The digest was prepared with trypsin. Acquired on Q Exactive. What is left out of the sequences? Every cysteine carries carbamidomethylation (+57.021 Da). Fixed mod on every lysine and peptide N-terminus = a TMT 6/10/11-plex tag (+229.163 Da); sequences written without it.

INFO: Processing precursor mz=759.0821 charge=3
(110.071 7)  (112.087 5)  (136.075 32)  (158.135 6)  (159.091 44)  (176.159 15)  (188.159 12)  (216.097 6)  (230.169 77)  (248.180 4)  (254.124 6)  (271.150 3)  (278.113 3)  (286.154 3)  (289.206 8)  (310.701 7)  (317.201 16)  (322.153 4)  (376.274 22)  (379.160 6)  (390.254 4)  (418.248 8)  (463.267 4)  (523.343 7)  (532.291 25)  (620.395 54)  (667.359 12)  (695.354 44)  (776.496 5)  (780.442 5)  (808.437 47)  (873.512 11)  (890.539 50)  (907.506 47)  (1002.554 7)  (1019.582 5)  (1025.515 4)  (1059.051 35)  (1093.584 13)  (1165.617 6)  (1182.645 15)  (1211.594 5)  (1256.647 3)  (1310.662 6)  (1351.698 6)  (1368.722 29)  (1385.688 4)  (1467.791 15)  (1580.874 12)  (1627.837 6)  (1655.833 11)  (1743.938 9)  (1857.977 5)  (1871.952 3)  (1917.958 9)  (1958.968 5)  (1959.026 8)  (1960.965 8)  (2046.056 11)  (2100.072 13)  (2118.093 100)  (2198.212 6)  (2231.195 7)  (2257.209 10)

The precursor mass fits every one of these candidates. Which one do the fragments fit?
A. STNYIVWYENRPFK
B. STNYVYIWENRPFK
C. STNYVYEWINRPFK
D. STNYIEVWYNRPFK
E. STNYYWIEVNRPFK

Answer: A (STNYIVWYENRPFK). Ion matches (b and y): 24 for A, 18 for B, 16 for C, 18 for D and 16 for E.

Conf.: near certain
What each peak is: 112.087 [immonium R-17]; 136.075 [immonium Y]; 159.091 [immonium W]; 216.097 [int. TN]; 230.169 [tag ion]; 271.150 [int. NR]; 278.113 [int. NY]; 286.154 [int. VW]; 289.206 [a1]; 310.701 [y3^2]; 317.201 [b1]; 376.274 [y1]; 379.160 [int. TNY]; 390.254 [a2]; 418.248 [b2]; 523.343 [y2]; 532.291 [b3]; 620.395 [y3]; 667.359 [a4]; 695.354 [b4]; 776.496 [y4]; 780.442 [a5]; 808.437 [b5]; 873.512 [y5-17]; 890.539 [y5]; 907.506 [b6]; 1002.554 [y6-17]; 1019.582 [y6]; 1093.584 [b7]; 1165.617 [y7-17]; 1182.645 [y7]; 1256.647 [b8]; 1351.698 [y8-17]; 1368.722 [y8]; 1385.688 [b9]; 1467.791 [y9]; 1580.874 [y10]; 1627.837 [a11]; 1655.833 [b11]; 1743.938 [y11]; 1857.977 [y12]; 1959.026 [y13]